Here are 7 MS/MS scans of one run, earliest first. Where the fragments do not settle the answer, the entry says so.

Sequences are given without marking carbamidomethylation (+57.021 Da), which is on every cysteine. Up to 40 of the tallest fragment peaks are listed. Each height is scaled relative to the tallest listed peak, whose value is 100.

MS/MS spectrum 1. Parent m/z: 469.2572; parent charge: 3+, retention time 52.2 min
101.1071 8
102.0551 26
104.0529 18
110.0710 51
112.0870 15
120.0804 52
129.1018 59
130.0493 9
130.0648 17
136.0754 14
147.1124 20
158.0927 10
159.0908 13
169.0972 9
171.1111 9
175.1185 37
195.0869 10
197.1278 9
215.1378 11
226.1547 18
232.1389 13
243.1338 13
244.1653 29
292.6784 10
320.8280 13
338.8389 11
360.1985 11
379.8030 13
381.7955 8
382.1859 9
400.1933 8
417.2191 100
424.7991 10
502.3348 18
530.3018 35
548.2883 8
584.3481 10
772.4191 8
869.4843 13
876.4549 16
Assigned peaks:
mz,ion
417.2191,y4+
120.0804,immonium F
175.1185,y1+
530.3018,y5+
102.0551,immonium E
104.0529,immonium M
502.3348,b4+
876.4549,b8+
112.0870,immonium R-NH3
243.1338,EI internal
232.1389,y2+
360.1985,y3+
215.1378,EI-CO internal
158.0927,y1-NH3+
171.1111,IG internal
400.1933,y4-NH3+
101.1071,a1+
What it could be: {"KLLFMGGEIGQGR": 0.99}
From protein: 1,4-alpha-glucan branching enzyme GlgB (glgB, A0A0K2GH17); Organism: Nitrospira moscoviensis; Stretches of unproven order: K1-F4, M5-E8

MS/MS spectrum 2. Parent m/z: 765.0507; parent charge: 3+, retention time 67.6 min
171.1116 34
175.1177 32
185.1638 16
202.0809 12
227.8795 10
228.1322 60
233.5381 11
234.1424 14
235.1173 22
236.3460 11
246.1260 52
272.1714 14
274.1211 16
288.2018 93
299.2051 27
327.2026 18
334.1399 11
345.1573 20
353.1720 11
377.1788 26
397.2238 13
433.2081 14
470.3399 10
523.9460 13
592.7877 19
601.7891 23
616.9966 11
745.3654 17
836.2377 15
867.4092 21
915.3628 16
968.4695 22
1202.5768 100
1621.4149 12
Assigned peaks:
mz,ion
1202.5768,y10+
288.2018,y2+
228.1322,b3+
171.1116,b2+
175.1177,y1+
299.2051,a4+
601.7891,y10++
968.4695,y8+
235.1173,PH internal
867.4092,y7+
592.7877,y10-H2O++
327.2026,b4+
745.3654,y13++
202.0809,NS internal
What it could be: {"AVGVINSYTSVPHTFTSEDIR": 0.90}
From protein: ANTAR domain-containing protein (NITMOv2_1249, A0A0K2GAP7); Organism: Nitrospira moscoviensis; Stretches of unproven order: A1-V2, I5-Y8, T9-V11, P12-H13, F15-D19

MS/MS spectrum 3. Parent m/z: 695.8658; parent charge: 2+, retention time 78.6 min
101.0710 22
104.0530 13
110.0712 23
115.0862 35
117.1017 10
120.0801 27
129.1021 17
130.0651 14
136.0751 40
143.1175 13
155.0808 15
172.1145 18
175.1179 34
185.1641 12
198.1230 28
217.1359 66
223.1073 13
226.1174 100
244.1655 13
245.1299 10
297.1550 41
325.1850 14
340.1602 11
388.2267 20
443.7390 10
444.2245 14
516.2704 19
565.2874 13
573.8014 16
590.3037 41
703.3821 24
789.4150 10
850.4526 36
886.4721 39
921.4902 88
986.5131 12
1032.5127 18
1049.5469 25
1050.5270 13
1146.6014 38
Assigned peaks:
mz,ion
226.1174,PQ internal
921.4902,y7+
217.1359,a2+
590.3037,y4+
297.1550,PQA internal
1146.6014,y9+
850.4526,y6+
175.1179,y1+
198.1230,PQ-CO internal
120.0801,immonium F
1049.5469,y8+
703.3821,y5+
101.0710,immonium Q
516.2704,y8-H2O++
1032.5127,y8-NH3+
573.8014,y9++
444.2245,PQAF internal
565.2874,y9-NH3++
104.0530,immonium M
245.1299,b2+
What it could be: {"MIPQAFITQWR": 0.99}
From protein: Nucleotidyl transferase AbiEii/AbiGii toxin family protein (NITMOv2_3122, A0A0K2GEZ1); Organism: Nitrospira moscoviensis; Stretches of unproven order: M1-I2, T8-W10

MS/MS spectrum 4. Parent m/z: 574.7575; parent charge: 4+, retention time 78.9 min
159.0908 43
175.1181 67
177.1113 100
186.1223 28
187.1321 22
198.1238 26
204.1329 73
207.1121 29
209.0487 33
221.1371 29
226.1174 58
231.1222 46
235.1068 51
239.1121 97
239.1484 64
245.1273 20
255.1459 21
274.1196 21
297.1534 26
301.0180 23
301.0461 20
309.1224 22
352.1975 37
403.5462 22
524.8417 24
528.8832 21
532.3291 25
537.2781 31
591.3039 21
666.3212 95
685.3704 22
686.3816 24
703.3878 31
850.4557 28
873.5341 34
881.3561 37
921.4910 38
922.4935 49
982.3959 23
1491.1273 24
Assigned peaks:
mz,ion
239.1121,b2+
666.3212,b6+
204.1329,y2+
159.0908,immonium W
881.3561,y7+
352.1975,b3+
537.2781,b5+
186.1223,y2-H2O+
982.3959,y8+
What it could be: {"THIGQEVDFTWTHM(+15.99)FMDGK": 0.45, "THIGQEVDFTWTHMFM(+15.99)DGK": 0.45}
The doubt is over which residue is modified.
From protein: Alginate export domain-containing protein (NITMOv2_4425, A0A0K2GIM6); Organism: Nitrospira moscoviensis

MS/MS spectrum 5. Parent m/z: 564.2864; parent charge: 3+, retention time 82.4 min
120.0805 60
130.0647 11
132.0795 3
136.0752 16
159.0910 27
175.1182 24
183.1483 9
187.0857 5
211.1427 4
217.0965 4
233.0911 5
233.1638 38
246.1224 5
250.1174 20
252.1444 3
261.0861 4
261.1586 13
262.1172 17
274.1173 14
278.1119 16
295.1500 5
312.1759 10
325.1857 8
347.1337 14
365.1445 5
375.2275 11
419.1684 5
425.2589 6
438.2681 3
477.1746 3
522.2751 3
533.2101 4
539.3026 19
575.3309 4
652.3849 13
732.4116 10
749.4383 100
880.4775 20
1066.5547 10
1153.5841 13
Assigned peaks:
mz,ion
749.4383,y6+
120.0805,immonium F
233.1638,a2+
159.0910,immonium W
175.1182,y1+
250.1174,NY-CO internal
880.4775,y7+
539.3026,y4+
262.1172,FN internal
136.0752,immonium Y
278.1119,NY internal
347.1337,NYS-H2O internal
274.1173,SW internal
261.1586,b2+
652.3849,y5+
1153.5841,y9+
732.4116,y6-NH3+
1066.5547,y8+
312.1759,y2+
183.1483,PL-CO internal
325.1857,PLN internal
425.2589,y3+
365.1445,NYS internal
246.1224,SW-CO internal
295.1500,y2-NH3+
211.1427,PL internal
575.3309,PLNLH internal
438.2681,PLNL internal
522.2751,y4-NH3+
What it could be: {"IFNYSWMPLNLHR": 0.99}
From protein: Uncharacterized protein (NITMOv2_0732, A0A0K2G884); Organism: Nitrospira moscoviensis; Stretches of unproven order: I1-F2, N3-Y4

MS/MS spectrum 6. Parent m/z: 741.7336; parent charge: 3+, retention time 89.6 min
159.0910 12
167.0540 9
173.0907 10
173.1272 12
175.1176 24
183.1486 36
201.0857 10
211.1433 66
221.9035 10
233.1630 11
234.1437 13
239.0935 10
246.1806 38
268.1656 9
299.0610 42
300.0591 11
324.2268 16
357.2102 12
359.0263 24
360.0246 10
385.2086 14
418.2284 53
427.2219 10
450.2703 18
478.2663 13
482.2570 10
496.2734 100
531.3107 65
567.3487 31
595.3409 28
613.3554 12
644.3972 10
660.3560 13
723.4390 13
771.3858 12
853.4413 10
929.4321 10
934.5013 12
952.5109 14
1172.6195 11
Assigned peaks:
mz,ion
952.5109,b9+
478.2663,y9-NH3++
660.3560,y6+
234.1437,y2+
934.5013,b9-H2O+
771.3858,y7-NH3+
1172.6195,y11+
853.4413,b8+
427.2219,b8++
What it could be: {"AHITTIDTVVAEALQQAQVSK": 0.90}
From protein: tRNA N6-adenosine threonylcarbamoyltransferase (gcp, A0A0K2GC22); Organism: Nitrospira moscoviensis; Stretches of unproven order: A1-T8, A11-Q15, Q16-V19, S20-K21

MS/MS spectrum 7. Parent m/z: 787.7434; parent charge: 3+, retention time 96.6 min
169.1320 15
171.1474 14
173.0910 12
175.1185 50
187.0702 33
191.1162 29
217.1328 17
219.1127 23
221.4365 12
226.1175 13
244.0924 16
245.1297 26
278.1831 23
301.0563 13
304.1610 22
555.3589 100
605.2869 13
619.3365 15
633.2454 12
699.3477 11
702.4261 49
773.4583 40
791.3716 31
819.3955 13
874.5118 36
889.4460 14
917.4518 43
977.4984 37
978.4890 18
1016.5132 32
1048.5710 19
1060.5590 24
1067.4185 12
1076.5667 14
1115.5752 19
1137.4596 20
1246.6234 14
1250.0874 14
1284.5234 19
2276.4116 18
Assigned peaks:
mz,ion
555.3589,y5+
175.1185,y1+
702.4261,y6+
917.4518,b8+
773.4583,y7+
874.5118,y8+
187.0702,GE internal
1016.5132,b9+
191.1162,a2+
245.1297,FP internal
1060.5590,y10+
278.1831,y5++
219.1127,b2+
1115.5752,b10+
217.1328,FP-CO internal
244.0924,GEG internal
1246.6234,y12+
173.0910,TA internal
What it could be: {"AFSFIDHVVVGEGETAFPALVR": 0.90}
From protein: Putative Radical SAM protein (NITMOv2_0038, A0A0K2G7C2); Organism: Nitrospira moscoviensis; Stretches of unproven order: A1-F2, S3-V8, G11-E12, G13-E14, P18-V21

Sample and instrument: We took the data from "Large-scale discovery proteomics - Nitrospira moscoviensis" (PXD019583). Source organism: Nitrospira moscoviensis. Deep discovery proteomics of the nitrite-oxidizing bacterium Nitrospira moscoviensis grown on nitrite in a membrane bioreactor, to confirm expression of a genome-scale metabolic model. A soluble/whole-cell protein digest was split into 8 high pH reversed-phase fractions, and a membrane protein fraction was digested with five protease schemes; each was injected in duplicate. Sample conditions: run type: fraction series; strain: M-1; genome: NZ_CP011801.1; material: cells; medium: NOB mineral salts medium with nitrite; setting: membrane bioreactor, steady state; extract: soluble protein fraction, high pH reversed-phase fractionated; fraction: high pH fraction 8. Proteolysis was carried out with trypsin. Analysis was carried out on Q Exactive.